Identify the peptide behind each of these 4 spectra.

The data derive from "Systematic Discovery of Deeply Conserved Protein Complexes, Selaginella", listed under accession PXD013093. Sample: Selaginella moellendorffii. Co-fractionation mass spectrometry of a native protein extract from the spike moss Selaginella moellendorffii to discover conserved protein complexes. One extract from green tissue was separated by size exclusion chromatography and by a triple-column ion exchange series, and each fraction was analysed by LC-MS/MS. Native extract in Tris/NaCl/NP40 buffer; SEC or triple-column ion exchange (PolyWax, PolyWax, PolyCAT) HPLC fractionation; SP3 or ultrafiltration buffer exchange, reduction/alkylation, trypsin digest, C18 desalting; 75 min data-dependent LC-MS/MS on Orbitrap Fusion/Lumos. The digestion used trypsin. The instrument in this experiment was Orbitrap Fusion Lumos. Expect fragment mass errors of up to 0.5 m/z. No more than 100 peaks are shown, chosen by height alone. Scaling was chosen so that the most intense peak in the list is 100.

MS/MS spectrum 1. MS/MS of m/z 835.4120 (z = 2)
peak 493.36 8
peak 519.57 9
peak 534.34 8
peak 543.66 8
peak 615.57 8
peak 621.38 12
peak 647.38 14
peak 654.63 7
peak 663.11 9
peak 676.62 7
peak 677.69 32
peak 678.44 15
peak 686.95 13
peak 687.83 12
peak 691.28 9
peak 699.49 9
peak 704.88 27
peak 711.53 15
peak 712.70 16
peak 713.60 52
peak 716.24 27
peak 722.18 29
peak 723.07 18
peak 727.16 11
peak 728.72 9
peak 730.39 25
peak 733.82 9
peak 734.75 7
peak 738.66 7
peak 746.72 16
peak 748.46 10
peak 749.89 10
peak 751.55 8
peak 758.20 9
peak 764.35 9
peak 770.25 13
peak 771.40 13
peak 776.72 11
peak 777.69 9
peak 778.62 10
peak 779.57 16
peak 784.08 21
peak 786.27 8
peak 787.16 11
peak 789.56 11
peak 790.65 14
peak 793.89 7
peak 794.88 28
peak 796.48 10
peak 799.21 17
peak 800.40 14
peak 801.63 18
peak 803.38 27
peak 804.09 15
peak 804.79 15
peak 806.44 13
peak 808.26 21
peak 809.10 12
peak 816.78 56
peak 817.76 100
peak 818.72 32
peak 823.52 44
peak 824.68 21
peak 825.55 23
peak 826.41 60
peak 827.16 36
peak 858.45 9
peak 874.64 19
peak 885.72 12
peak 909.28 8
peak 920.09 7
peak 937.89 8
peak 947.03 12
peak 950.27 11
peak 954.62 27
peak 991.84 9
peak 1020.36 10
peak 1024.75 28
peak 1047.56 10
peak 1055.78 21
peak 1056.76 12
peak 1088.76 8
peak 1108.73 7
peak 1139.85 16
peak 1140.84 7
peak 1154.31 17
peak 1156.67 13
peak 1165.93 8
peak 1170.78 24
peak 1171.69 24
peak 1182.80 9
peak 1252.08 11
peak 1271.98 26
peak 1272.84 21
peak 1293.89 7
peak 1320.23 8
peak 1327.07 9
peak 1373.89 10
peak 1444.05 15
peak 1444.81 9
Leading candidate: LLATTDTENEM(+15.99)FIR, confident
Ion assignments: b6 (615.57); y5 (711.53); y12-H2O^2 (713.60); y6 (825.55); prec-H2O^2 (826.41); y7 (954.62); y8 (1055.78); y8 M+1 (1056.76); b10 (1088.76); y9 (1170.78)

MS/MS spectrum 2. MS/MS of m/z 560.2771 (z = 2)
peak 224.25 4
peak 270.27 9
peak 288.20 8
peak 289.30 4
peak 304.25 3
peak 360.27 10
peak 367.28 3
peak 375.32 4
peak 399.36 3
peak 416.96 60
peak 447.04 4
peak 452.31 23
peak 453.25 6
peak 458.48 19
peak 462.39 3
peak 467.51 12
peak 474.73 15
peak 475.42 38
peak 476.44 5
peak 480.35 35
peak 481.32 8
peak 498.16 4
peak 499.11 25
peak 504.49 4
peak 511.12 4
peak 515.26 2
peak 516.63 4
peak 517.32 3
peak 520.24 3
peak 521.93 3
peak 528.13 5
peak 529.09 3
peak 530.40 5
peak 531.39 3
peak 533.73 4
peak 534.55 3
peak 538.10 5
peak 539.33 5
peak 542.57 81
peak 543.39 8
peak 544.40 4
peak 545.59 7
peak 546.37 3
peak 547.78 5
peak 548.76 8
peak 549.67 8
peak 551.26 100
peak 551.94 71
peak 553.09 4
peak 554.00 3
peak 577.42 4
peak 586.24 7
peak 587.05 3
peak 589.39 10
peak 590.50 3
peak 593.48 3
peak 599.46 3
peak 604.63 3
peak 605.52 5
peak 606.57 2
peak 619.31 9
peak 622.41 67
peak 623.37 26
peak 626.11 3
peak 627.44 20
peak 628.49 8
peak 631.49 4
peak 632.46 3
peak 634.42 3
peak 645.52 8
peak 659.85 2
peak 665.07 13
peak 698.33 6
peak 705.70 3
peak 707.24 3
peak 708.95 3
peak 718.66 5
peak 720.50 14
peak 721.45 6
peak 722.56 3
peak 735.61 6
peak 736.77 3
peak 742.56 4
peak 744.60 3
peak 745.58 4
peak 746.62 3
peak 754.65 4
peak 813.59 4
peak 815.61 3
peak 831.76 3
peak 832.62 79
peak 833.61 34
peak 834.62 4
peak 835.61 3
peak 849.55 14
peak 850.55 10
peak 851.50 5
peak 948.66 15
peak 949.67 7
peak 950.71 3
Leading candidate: EGTPIFDANR, confident
Ion assignments: b3-H2O (270.27); b3 (288.20); y3 (360.27); b4-H2O (367.28); y7^2 (416.96); y8-H2O^2 or y4-NH3 (458.48); y8^2 (467.51); y4 (475.42); y4 M+1 (476.44); b5-H2O (480.35); b5-H2O M+1 (481.32); prec-H2O^2 (551.26); y5 (622.41); y5 M+1 (623.37); b6-H2O (627.44); b6-H2O M+1 (628.49); b6 (645.52); y7 (832.62); y7 M+1 (833.61)

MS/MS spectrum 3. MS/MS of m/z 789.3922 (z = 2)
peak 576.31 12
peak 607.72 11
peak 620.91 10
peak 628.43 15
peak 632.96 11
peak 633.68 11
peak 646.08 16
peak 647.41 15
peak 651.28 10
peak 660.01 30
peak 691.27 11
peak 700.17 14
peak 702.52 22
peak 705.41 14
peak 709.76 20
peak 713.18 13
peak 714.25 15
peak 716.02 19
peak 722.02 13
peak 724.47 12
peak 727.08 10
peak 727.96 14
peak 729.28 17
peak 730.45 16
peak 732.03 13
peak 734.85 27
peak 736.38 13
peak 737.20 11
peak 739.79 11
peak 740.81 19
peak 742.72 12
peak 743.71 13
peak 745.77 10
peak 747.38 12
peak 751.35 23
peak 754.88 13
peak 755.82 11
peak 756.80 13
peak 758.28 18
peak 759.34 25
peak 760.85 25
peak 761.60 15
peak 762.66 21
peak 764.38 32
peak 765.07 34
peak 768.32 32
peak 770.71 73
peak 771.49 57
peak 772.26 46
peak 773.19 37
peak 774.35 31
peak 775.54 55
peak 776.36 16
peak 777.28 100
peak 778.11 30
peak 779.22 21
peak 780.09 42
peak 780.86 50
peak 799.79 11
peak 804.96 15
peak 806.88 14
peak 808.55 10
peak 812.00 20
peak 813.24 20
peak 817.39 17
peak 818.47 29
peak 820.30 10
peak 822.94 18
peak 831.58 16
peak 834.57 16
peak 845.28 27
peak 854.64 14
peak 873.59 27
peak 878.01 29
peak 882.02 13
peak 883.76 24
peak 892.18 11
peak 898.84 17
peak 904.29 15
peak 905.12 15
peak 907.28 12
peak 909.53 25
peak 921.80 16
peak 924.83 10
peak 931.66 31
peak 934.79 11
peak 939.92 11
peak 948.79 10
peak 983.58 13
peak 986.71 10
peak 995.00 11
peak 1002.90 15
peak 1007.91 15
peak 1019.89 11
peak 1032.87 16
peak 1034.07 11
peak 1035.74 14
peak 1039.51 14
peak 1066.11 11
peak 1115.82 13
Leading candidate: M(+15.99)EDALELLEEITR, probable
Ion assignments: b5 (576.31); y5 (647.41); b6 (705.41); prec-H2O^2 (780.86); b7 (818.47); y7 (873.59); b8 (931.66); y9 (1115.82)

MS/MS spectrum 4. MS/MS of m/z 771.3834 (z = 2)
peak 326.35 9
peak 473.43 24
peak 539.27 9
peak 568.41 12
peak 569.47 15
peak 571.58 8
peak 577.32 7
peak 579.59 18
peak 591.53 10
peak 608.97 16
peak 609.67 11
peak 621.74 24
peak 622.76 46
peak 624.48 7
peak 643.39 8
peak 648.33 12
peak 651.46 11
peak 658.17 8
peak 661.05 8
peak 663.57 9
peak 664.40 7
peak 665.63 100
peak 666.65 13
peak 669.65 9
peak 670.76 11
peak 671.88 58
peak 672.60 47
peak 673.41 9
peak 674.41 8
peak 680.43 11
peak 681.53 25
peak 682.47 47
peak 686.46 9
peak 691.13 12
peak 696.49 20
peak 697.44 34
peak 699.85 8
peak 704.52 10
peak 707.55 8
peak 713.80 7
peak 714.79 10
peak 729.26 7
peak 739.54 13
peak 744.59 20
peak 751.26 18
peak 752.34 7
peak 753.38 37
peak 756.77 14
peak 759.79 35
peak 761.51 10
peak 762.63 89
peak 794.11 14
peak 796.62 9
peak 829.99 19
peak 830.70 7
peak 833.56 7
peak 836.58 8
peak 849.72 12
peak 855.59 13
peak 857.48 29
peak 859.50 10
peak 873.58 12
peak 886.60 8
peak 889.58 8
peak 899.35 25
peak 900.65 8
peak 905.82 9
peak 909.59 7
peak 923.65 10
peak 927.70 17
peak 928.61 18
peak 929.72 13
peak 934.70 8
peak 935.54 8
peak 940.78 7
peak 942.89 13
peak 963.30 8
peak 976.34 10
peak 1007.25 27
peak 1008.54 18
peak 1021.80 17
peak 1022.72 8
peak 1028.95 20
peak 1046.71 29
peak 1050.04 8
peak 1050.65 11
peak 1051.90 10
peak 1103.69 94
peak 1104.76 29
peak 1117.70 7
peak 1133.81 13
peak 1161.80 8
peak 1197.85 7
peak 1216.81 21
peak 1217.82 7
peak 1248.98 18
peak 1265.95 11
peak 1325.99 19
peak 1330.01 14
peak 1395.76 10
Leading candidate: IVLLGM(+15.99)DDM(+15.99)DIFK, confident
Ion assignments: b3 (326.35); y10^2 (608.97); y11^2 (665.63); y5 (669.65); prec-H2O^2 (762.63); b8-H2O (855.59); b8 (873.58); y8 (1046.71); y9 (1103.69); y9 M+1 (1104.76); b10-H2O (1117.70); y10 (1216.81); y10 M+1 (1217.82); b11 (1248.98); y11 (1330.01); b12 (1395.76)